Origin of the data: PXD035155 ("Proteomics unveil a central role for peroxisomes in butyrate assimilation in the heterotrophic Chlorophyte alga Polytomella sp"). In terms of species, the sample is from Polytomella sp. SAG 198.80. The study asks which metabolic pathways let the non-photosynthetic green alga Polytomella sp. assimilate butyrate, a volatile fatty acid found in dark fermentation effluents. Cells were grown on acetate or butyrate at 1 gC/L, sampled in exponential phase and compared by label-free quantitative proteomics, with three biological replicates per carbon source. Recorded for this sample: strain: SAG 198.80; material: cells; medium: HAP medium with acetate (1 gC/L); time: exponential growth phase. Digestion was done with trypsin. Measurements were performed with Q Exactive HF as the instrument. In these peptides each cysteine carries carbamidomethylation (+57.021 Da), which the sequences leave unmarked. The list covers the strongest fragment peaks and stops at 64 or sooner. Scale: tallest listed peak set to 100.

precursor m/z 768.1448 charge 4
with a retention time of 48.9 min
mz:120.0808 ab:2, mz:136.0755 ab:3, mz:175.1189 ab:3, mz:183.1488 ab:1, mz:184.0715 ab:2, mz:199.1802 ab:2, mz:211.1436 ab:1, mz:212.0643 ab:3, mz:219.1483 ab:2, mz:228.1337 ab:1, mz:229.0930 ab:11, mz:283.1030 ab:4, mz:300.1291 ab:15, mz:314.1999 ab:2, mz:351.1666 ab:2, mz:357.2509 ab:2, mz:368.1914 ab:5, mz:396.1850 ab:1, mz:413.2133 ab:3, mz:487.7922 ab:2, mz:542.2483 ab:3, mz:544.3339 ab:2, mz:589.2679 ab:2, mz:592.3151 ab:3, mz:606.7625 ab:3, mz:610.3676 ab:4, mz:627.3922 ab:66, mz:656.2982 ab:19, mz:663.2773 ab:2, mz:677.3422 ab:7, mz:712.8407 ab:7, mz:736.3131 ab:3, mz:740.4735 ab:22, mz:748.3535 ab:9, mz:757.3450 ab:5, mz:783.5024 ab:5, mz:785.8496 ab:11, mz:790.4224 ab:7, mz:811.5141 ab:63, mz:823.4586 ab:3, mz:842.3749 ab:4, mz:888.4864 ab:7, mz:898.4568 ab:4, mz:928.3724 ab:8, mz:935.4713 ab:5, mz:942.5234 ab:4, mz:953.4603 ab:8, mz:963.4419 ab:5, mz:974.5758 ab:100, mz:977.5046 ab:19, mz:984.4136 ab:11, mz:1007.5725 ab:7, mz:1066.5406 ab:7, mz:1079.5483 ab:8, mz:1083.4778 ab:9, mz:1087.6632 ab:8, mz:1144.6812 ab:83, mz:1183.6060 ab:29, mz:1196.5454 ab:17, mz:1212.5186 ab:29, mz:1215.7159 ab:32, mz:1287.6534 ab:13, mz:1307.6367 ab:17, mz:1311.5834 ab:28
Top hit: NNAIVGNIGHFDNEIDMAGLYAIPNIKR
Confidence in the match: 0.90
PTMs: none
Elemental formula: C135H213N39O41S
Calculated monoisotopic mass: 3068.5502 Da
Intensity explained: 58%
Backbone bonds with an ion: 12 of 27
From protein: Adenosylhomocysteinase (PPAR00522_LOCUS1099, A0A7S0UR49)
Precursor neutral mass: 3068.550 Da
Assignments: Imm-F at 120.0808; Imm-Y at 136.0755; y1 at 175.1189; int(IP-CO) at 183.1488; int(IP) at 211.1436; b2-NH3 at 212.0643; int(NI) at 228.1337; b2 at 229.0930; b3-NH3 at 283.1030; b3 at 300.1291; y5²⁺ at 314.1999; b4-NH3 at 396.1850; b4 at 413.2133; y8²⁺ at 487.7922; y9²⁺ at 544.3339; y5-NH3 at 610.3676; y5 at 627.3922; y6 at 740.4735; b14²⁺ at 748.3535; y7 at 811.5141; b18²⁺ at 963.4419; y8 at 974.5758; y9 at 1087.6632; y10 at 1144.6812; y11 at 1215.7159